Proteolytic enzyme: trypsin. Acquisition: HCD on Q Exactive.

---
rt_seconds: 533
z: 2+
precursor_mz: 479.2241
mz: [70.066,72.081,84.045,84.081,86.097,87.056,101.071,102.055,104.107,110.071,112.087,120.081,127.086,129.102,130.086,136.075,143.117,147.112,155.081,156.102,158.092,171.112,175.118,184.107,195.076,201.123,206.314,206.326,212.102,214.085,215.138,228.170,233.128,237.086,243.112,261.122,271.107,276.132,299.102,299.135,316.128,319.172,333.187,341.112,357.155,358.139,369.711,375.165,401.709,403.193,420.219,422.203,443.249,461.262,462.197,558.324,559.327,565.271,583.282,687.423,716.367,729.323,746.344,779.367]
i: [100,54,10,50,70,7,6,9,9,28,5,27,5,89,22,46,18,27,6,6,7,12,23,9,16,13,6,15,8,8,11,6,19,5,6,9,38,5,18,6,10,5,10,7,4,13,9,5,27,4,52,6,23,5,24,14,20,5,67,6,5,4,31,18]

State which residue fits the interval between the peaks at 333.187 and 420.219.
With a residue mass of 87.032, serine (S) matches the gap of 87.032.

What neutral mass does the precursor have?
That works out to 956.434 Da: (m/z − 1.00728) × 2.

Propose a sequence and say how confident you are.
  NPYYSSAR | high

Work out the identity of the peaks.
70.07 -> immonium P, 87.06 -> a(1)+, 112.09 -> immonium R-NH3, 136.08 -> immonium Y, 158.09 -> y(1)-NH3+, 175.12 -> y(1)+, 184.11 -> a(2)+, 195.08 -> b(2)-NH3+, 212.10 -> b(2)+, 333.19 -> y(3)+, 357.16 -> b(3)-H2O+, 358.14 -> b(3)-NH3+, 375.17 -> b(3)+, 403.19 -> y(4)-NH3+, 420.22 -> y(4)+, 422.20 -> y(7)++, 565.27 -> y(5)-H2O+, 583.28 -> y(5)+, 729.32 -> y(6)-NH3+, 746.34 -> y(6)+

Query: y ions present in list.
y1, y3, y4, y5, y6 and y7.

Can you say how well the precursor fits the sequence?
Since the calculated m/z is 479.2249, the error works out to -1.6 ppm.

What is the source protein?
Methylcrotonoyl-CoA carboxylase beta chain, mitochondrial (Mccc2, Q3ULD5), residues 518 to 525.

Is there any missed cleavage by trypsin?
No site was missed.